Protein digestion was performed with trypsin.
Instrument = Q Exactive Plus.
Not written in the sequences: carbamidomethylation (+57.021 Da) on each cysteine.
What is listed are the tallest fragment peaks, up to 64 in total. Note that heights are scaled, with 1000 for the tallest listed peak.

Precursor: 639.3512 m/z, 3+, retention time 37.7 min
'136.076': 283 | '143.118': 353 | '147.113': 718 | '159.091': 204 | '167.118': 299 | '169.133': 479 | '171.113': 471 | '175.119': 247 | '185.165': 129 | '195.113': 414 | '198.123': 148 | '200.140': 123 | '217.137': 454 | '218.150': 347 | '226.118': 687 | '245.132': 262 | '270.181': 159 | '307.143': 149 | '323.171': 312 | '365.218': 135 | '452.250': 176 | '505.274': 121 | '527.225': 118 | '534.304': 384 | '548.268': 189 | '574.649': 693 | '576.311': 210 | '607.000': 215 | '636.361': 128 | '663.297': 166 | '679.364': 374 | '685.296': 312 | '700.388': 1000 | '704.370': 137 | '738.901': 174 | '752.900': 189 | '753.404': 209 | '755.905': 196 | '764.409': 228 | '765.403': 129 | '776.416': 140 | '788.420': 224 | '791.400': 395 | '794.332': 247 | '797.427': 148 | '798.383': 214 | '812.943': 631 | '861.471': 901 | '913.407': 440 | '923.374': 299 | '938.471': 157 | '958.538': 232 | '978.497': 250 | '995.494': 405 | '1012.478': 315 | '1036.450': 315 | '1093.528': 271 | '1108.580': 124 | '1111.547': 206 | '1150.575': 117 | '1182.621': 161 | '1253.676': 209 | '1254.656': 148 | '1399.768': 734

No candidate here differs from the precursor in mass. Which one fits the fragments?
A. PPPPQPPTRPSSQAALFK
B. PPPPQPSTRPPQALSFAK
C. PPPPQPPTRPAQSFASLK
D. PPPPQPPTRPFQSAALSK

Answer B: PPPPQPSTRPPQALSFAK.

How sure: near certain, 99%
Fragment ions:
- y1, 147.113
- a2, 167.118
- b2, 195.113
- y2-H2O, 200.140
- y2, 218.150
- internal PPQ, 323.171
- y3, 365.218
- y4, 452.250
- y16+++, 574.649
- y17+++, 607.000
- y13++, 700.388
- y14-NH3++, 755.905
- y14++, 764.409
- b15++, 776.416
- y15++, 812.943
- y9, 958.538
- y13, 1399.768